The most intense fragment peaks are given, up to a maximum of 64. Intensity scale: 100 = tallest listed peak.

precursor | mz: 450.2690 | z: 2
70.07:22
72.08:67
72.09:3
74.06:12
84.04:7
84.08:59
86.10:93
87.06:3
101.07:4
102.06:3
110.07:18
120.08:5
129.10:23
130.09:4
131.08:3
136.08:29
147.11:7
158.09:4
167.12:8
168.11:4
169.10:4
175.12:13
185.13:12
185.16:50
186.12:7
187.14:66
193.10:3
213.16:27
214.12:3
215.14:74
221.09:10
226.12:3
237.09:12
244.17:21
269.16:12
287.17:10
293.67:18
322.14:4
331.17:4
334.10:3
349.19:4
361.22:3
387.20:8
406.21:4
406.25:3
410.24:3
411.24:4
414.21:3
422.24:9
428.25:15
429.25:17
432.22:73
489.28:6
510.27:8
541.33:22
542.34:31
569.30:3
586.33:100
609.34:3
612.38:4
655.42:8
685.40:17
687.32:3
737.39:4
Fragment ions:
| m/z | ion |
|---|---|
| 70.07 | imm(P) |
| 72.08 | imm(V) |
| 74.06 | a1 |
| 84.04 | imm(Q-NH3) |
| 86.10 | imm(L/I) |
| 101.07 | imm(Q) |
| 158.09 | y1-NH3 |
| 175.12 | y1 |
| 185.16 | internal LV-CO |
| 187.14 | a2 |
| 213.16 | internal LV |
| 215.14 | b2 |
| 226.12 | internal PQ |
| 293.67 | y5++ |
| 361.22 | y3 |
| 489.28 | y4 |
| 569.30 | y5-NH3 |
| 586.33 | y5 |
| 685.40 | y6 |
Interpretation: TLVPQVSR
Chance of being right: 99%
Other contenders: -
Modified residues: none
Precursor error: -0.2 ppm
Share of listed intensity explained: 54%
Cleavages seen: 5 of 7
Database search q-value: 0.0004

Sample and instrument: The enzyme used for digestion was trypsin. Data were collected on Q Exactive Plus.